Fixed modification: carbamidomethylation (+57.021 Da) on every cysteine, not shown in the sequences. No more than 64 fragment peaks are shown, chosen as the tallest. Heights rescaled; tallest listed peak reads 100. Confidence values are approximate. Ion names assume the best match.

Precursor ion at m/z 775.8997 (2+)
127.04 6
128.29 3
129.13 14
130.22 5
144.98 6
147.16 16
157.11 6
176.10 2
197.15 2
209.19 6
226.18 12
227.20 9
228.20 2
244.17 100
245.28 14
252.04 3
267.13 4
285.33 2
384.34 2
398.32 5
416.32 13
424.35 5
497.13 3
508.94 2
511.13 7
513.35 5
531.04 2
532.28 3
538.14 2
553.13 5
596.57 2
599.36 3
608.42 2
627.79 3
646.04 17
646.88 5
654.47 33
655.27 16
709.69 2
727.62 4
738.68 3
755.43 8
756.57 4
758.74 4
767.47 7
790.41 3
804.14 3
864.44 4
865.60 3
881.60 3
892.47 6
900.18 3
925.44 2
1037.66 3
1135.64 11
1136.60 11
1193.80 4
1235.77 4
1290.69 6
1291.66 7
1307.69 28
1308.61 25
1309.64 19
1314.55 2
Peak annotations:
m/z 147.16: y1
m/z 244.17: y2
m/z 416.32: y4
m/z 925.44: y8
m/z 285.33: b2
m/z 384.34: b3
m/z 513.35: b4
m/z 755.43: b6
m/z 892.47: b7
m/z 1135.64: b9
m/z 1307.69: b11
m/z 654.47: b11 2+
m/z 226.18: y2-H2O
m/z 398.32: y4-H2O
m/z 608.42: b5-H2O
m/z 1290.69: b11-NH3
m/z 129.13: a1 or y1-H2O
m/z 756.57: b6 M+1
m/z 1308.61: b11 M+1
Top hit: RKVEIEHENGDPK
Certainty: 99%
Close rivals: none
Mods: none | Chemical formula: C65H107N21O23 | Error: -0.0 ppm | Explained intensity: 56% | Cleavages seen: 9 of 12 | Protein match: Mannonate dehydratase (uxuA, A0A444VW46) | Position in protein: 48-60

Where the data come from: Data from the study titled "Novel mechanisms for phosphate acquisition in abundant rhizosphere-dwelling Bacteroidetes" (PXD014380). Derived from Flavobacterium sp. 316. Sample conditions: strain: DSM2064 (UW101); treatment: phosphate deplete; dose: 50 µM KH2PO4; medium: Minimal A medium with glucose. For digestion, trypsin was used. Mass spectrometer: Orbitrap Fusion ETD. The fragment scans are low resolution (about ±0.5 m/z).